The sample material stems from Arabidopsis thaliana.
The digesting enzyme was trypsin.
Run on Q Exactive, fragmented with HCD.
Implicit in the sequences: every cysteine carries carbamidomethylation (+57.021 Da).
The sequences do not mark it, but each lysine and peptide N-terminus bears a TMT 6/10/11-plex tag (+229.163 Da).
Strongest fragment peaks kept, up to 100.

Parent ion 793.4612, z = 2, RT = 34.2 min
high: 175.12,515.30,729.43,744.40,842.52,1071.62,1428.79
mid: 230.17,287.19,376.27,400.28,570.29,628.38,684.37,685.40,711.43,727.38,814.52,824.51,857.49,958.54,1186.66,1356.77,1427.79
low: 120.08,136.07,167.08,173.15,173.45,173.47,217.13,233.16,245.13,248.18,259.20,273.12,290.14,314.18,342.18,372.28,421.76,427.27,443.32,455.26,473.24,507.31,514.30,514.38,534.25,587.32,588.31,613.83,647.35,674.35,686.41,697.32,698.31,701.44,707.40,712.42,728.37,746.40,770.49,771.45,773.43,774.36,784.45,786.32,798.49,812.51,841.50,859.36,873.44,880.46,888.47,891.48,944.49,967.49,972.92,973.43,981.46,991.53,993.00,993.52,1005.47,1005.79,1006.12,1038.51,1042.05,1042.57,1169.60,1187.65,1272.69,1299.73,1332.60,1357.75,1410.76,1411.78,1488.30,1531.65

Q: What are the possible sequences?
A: GLDLTIPPFIDR
Reliability: near certain

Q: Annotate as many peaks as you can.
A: 120.08 -> imm(F); 175.12 -> y1; 217.13 -> internal PF-CO; 230.17 -> cleaved tag; 245.13 -> internal PF; 259.20 -> a1; 273.12 -> y2-NH3; 287.19 -> b1; 290.14 -> y2; 342.18 -> internal PPF; 372.28 -> a2; 400.28 -> b2; 455.26 -> internal IPPF; 473.24 -> internal PFID; 515.30 -> b3; 570.29 -> internal PPFID; 628.38 -> b4; 647.35 -> y5; 701.44 -> a5; 711.43 -> b5-H2O; 727.38 -> y6-NH3; 729.43 -> b5; 744.40 -> y6; 784.45 -> parent-H2O^2; 814.52 -> a6; 824.51 -> b6-H2O; 842.52 -> b6; 857.49 -> y7; 958.54 -> y8; 1071.62 -> y9; 1299.73 -> y11

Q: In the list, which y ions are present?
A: y1, y2, y5, y6, y7, y8, y9 and y11.

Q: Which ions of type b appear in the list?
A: b1, b2, b3, b4, b5 and b6.